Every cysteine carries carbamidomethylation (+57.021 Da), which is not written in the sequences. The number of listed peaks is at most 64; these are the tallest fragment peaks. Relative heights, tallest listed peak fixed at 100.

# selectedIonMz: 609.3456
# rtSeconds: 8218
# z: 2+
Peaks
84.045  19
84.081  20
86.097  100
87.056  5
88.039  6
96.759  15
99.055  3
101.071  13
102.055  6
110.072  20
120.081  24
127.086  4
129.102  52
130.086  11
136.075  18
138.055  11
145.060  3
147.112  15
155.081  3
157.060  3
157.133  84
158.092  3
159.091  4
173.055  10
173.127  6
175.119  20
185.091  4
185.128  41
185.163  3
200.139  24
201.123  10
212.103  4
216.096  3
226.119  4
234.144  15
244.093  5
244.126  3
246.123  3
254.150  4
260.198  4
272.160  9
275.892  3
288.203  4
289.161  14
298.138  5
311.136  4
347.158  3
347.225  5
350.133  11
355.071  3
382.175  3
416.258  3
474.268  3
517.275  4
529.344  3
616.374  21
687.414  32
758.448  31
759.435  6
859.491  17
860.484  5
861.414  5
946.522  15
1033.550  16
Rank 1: ALSSTAASLQLR (prob. 0.99)
Modifications: none
Mass error: -0.7 ppm
Share of listed intensity explained: 55%
Backbone bonds with an ion: 10 of 11
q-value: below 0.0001
Protein: Rieske domain-containing protein (TRIADDRAFT_59728, B3S697)
Location: 157-168
Measured neutral mass: 1216.677 Da
Annotation: 84.045: imm(Q-NH3); 86.097: imm(L/I); 101.071: imm(Q); 157.133: a2; 158.092: y1-NH3; 173.127: LS-CO internal; 175.119: y1; 185.128: b2; 201.123: LS internal; 226.119: TAA-H2O internal; 244.126: TAA internal; 254.150: b3-H2O; 272.160: b3; 288.203: y2; 416.258: y3; 529.344: y4; 616.374: y5; 687.414: y6; 758.448: y7; 859.491: y8; 946.522: y9; 1033.550: y10

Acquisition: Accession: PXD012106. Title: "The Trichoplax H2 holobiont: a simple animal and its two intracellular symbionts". The sample was obtained from Trichoplax sp. H2. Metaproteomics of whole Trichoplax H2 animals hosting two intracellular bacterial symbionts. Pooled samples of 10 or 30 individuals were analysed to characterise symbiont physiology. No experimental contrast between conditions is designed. Sample details: material: whole animals. Proteolysis: trypsin. Instrument: Q Exactive; fragmentation: HCD.